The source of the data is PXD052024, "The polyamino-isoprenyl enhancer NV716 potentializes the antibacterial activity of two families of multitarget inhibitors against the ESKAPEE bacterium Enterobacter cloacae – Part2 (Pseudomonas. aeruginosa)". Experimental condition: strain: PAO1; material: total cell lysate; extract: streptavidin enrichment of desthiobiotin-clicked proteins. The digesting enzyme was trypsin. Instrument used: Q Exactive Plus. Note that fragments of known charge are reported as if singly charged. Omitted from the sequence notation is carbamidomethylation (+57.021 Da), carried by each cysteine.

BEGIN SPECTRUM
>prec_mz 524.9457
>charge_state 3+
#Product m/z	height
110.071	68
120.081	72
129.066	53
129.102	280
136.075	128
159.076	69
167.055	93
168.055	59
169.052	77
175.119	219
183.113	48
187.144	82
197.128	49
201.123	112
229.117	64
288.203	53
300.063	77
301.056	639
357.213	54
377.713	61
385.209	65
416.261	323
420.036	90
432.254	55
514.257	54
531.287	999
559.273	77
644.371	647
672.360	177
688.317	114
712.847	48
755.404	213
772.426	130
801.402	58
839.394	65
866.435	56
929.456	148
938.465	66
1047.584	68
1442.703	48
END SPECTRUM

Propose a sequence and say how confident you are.
IKDLSDEQIDQLR
Confidence in the match: 0.98

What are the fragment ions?
y1 175.119, int. LS-H2O 183.113, int. LS 201.123, int. DL 229.117, y2 288.203, b3 357.213, y6-H2O²⁺ 377.713, y3 416.261, y4-NH3 514.257, y4 531.287, y5 644.371, b6 672.360, y6-NH3 755.404, y6 772.426, b7 801.402, b8 929.456, y12-NH3 1442.703

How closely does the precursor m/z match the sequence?
The calculated value is m/z 524.9458, and the resulting error is -0.1 ppm.

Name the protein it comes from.
Small ribosomal subunit protein uS13 (rpsM, Q9HWF7), residues 45 to 57.

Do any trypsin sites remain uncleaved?
It contains 1, located after K2.

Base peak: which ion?
The annotation at m/z 531.287 is y4, which stands for the last 4 residues (DQLR), charge 1+.